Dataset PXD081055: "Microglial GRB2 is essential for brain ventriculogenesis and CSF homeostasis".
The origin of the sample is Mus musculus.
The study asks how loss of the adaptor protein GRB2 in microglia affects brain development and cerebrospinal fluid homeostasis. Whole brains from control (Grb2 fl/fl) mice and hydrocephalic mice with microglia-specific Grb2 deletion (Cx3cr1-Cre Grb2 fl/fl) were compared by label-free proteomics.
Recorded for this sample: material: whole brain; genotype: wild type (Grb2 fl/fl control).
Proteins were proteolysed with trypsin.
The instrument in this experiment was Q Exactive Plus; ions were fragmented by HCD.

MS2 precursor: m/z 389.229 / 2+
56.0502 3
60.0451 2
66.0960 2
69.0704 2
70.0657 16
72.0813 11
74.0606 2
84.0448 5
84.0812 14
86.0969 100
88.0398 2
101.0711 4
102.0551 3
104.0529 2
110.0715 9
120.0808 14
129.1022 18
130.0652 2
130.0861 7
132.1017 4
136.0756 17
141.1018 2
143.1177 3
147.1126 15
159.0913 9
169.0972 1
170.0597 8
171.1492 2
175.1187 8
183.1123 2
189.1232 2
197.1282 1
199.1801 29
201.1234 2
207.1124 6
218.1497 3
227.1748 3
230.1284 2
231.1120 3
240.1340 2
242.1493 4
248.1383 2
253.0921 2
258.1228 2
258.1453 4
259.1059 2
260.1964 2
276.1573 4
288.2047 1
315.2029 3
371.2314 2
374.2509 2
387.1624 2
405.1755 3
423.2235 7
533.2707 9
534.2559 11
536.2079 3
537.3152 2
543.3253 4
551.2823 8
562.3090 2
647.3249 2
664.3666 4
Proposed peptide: TVGLM[Oxidation]IK
Match confidence: firm
Alternative assignments: none
PTMs: oxidation on M5
Chemical formula: C34H64N8O10S
Intensity explained: 42%
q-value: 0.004
Source protein: Calcium channel, voltage-dependent, beta 2 subunit (Cacnb2, A0A0A6YY52)
Position in protein: 10-16
Species: Mus musculus
Residues the ladder does not order: T1-V2
Annotated peaks: 86.10 [imm(L/I)]; 129.10 [y(1)-H2O]; 147.11 [y(1)]; 84.08 [imm(K-NH3)]; 72.08 [imm(V)]; 130.09 [y(1)-NH3]; 258.15 [b(3)]; 201.12 [b(2)]; 240.13 [b(3)-H2O]; 260.20 [y(2)]; 104.05 [imm(M)]; 371.23 [b(4)]; 74.06 [a(1)]; 183.11 [b(2)-H2O]